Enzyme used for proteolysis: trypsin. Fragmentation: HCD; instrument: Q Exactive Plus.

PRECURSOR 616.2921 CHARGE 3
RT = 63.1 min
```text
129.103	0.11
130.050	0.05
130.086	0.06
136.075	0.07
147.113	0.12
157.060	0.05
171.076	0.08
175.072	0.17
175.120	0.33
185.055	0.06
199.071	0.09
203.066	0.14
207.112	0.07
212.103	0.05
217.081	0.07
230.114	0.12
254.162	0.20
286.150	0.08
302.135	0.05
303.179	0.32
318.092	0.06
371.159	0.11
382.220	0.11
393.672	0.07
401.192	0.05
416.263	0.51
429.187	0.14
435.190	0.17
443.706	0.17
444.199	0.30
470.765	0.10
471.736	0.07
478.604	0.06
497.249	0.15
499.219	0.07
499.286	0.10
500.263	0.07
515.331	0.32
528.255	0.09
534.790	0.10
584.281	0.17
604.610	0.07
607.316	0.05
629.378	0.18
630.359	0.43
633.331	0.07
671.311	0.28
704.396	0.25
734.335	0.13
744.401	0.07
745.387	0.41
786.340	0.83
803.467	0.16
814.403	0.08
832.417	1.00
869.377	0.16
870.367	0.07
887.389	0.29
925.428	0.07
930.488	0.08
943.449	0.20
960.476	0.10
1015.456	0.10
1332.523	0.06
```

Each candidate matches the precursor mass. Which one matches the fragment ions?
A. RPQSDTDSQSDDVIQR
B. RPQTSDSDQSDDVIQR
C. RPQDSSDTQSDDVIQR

Option C.

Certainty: 0.99
Annotation: 175.120 = y1, 303.179 = y2, 416.263 = y3, 515.331 = y4, 630.359 = y5, 745.387 = y6, 832.417 = y7, 960.476 = y8, 254.162 = b2, 382.220 = b3, 497.249 = b4, 584.281 = b5, 671.311 = b6, 786.340 = b7, 393.672 = b7(2+), 887.389 = b8, 444.199 = b8(2+), 1015.456 = b9, 1332.523 = b12, 286.150 = y2-NH3, 814.403 = y7-H2O, 943.449 = y8-NH3, 471.736 = y8-H2O(2+), 869.377 = b8-H2O, 870.367 = b8-NH3, 435.190 = b8-H2O(2+), 499.219 = b9-H2O(2+), 157.060 = internal SS-H2O, 175.072 = internal SS, 185.055 = internal DS-H2O, 199.071 = internal DT-H2O, 203.066 = internal DS, 212.103 = internal TQ-H2O, 217.081 = internal DT, 230.114 = internal TQ, 318.092 = internal SDD